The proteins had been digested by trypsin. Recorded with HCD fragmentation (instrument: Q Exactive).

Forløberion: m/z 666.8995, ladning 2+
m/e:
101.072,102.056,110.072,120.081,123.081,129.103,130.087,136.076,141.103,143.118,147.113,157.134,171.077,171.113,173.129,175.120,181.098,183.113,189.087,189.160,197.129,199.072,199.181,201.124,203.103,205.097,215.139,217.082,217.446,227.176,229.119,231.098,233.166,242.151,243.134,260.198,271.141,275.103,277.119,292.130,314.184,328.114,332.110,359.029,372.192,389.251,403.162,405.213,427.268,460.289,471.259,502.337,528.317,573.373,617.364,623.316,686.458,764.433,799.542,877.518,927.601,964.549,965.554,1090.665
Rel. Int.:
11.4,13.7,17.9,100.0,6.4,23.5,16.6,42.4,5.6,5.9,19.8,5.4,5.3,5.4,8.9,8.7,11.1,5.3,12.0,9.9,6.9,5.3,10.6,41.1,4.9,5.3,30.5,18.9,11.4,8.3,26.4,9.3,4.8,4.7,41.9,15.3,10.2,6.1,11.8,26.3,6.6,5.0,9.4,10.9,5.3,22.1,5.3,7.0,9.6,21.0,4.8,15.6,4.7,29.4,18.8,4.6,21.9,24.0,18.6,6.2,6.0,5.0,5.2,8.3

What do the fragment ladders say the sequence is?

The precursor ion (m/z 666.8995, charge 2+) has a neutral mass of 1331.784 Da.

From a start of water plus a proton (19.018), the y ions read from the C-terminal end:
y1 147.113: +128.095 = K
y(n) 389.251: +242.138 = a gap that could be E + L/I, or K + N
y(n) 460.289: +71.038 = A
y(n) 573.373: +113.084 = L/I
y(n) 686.458: +113.085 = L/I
y(n) 799.542: +113.084 = L/I
y(n) 927.601: +128.059 = Q
y(n) 1090.665: +163.064 = Y
MH+ minus the last y ion: 242.13 = a gap that could be E + L/I, or K + N

So far the sequence reads {242.13}YQLLLA{242.138}K, with masses in place of the unread parts. L = Leu or Ile.

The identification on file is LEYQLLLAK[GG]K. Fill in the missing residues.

Gap 242.13 -> LE (242.127)
Gap 242.138 -> K[GG] (242.138)
The whole peptide comes to 1331.781 Da, against 1331.784 measured.

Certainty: 99%
Annotated peaks: 101.07 [Q immonium], 102.06 [E immonium], 129.10 [y1-H2O], 130.09 [y1-NH3], 136.08 [Y immonium], 147.11 [y1], 215.14 [a2], 243.13 [b2], 389.25 [y2], 405.21 [internal YQL], 427.27 [internal LAK[GG]], 460.29 [y3], 573.37 [y4], 686.46 [y5], 799.54 [y6], 927.60 [y7], 1090.67 [y8]